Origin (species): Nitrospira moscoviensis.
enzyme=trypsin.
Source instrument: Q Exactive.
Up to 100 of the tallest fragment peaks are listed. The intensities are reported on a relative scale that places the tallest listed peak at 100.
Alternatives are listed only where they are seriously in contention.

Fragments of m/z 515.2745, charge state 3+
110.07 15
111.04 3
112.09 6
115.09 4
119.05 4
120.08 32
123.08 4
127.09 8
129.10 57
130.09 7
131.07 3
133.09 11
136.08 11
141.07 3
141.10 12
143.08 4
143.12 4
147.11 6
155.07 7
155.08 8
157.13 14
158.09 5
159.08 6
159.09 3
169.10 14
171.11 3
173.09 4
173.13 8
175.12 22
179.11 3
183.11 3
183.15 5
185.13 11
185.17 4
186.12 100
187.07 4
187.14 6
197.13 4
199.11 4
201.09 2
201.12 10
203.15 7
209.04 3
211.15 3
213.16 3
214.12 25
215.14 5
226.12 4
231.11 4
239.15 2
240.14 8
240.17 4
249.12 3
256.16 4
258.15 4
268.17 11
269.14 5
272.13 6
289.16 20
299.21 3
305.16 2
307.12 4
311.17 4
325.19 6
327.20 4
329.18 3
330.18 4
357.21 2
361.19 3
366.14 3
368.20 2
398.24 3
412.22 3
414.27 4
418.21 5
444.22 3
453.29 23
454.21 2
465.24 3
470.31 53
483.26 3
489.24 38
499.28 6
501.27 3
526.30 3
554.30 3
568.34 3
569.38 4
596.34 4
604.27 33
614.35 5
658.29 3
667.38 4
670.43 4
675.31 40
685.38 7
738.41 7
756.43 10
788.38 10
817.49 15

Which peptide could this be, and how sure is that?
* EKTAIAAALADAENR - 95%

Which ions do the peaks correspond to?
675.31 = y6; 489.24 = y4; 604.27 = y5; 214.12 = internal AAA; 175.12 = y1; 289.16 = y2; 788.38 = y7; 756.43 = b8; 240.14 = b2-H2O; 685.38 = b7; 738.41 = b8-H2O; 272.13 = y2-NH3; 112.09 = immonium R-NH3; 418.21 = y3; 614.35 = b6; 158.09 = y1-NH3; 667.38 = b7-H2O; 596.34 = b6-H2O; 414.27 = internal KTAI; 258.15 = b2; 256.16 = internal AIA; 327.20 = internal AIAA; 412.22 = b4-H2O; 357.21 = internal TAIA

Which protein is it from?
OmpA-like domain-containing protein (NITMOv2_2507, A0A0K2GD97), residues 165 to 179.